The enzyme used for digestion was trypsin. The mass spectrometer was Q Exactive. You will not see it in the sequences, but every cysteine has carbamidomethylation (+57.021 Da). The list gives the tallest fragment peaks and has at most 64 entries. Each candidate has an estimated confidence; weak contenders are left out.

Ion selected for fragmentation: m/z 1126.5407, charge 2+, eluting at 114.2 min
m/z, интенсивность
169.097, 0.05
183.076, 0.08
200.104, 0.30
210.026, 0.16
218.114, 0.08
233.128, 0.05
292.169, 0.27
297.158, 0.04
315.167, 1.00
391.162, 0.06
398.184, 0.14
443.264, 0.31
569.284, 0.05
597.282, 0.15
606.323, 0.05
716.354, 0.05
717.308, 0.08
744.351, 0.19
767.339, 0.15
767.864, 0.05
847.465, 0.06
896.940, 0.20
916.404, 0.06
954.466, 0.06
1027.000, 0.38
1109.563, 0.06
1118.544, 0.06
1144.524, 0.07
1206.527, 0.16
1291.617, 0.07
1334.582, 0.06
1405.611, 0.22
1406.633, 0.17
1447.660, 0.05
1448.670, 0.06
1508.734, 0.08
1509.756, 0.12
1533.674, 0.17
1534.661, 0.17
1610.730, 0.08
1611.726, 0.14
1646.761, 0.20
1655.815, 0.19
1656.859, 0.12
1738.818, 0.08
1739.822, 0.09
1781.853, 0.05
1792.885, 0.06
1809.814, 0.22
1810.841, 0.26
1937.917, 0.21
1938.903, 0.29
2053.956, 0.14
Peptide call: AQPYHFGDGGIFDQIYKPAQ
Reliability: 99%
Modifications: none; Chemical formula: C105H146N26O30; Monoisotopic mass: 2251.0698 Da; Share of listed intensity explained: 70%; Backbone bonds with an ion: 13 of 19; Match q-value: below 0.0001; Observed mass: 2251.067 Da; Residues whose order the peaks leave open: A1-Q2, G7-D8, G9-I11, F12-D13, A19-Q20
Marked peaks:
* 218.114 = y2
* 315.167 = y3
* 443.264 = y4
* 606.323 = y5
* 847.465 = y7
* 1109.563 = y9
* 1508.734 = y14
* 1655.815 = y15
* 1792.885 = y16
* 896.940 = y16^2
* 1027.000 = y18^2
* 200.104 = b2
* 297.158 = b3
* 597.282 = b5
* 744.351 = b6
* 916.404 = b8
* 1405.611 = b13
* 1533.674 = b14
* 767.339 = b14^2
* 1646.761 = b15
* 1809.814 = b16
* 1937.917 = b17
* 1938.903 = y17-NH3
* 183.076 = b2-NH3
* 569.284 = a5
* 716.354 = a6
* 169.097 = internal PA
* 292.169 = internal YK
* 391.162 = internal FDQ
* 398.184 = internal PYH